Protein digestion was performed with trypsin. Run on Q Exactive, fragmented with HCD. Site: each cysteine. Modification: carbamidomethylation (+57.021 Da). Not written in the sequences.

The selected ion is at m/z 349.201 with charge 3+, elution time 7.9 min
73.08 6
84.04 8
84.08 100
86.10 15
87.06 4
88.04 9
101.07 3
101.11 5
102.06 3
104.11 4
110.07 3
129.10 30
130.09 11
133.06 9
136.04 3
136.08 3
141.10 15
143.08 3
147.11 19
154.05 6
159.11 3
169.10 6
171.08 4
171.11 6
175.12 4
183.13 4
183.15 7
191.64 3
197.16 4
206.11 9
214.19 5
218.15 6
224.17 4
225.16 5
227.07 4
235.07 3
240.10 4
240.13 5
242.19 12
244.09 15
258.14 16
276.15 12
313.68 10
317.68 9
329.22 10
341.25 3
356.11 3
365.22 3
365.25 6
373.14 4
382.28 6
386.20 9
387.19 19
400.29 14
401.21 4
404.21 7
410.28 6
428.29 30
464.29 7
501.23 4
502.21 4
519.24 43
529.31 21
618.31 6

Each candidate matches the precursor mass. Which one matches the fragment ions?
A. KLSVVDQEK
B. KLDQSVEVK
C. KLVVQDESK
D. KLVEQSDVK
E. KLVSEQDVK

KLSVVDQEK (A).

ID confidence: secure, 99%
Fragment assignments: 84.04 -> immonium E-H2O | 84.08 -> immonium K-NH3 | 86.10 -> immonium L/I | 88.04 -> immonium D | 101.07 -> immonium Q | 101.11 -> a1 | 102.06 -> immonium E | 129.10 -> y1-H2O | 130.09 -> y1-NH3 | 147.11 -> y1 | 214.19 -> a2 | 224.17 -> b2-H2O | 225.16 -> b2-NH3 | 242.19 -> b2 | 258.14 -> y2-H2O | 276.15 -> y2 | 329.22 -> b3 | 373.14 -> DQE internal | 386.20 -> y3-H2O | 387.19 -> y3-NH3 | 400.29 -> a4 | 404.21 -> y3 | 410.28 -> b4-H2O | 428.29 -> b4 | 501.23 -> y4-H2O | 502.21 -> y4-NH3 | 519.24 -> y4 | 618.31 -> y5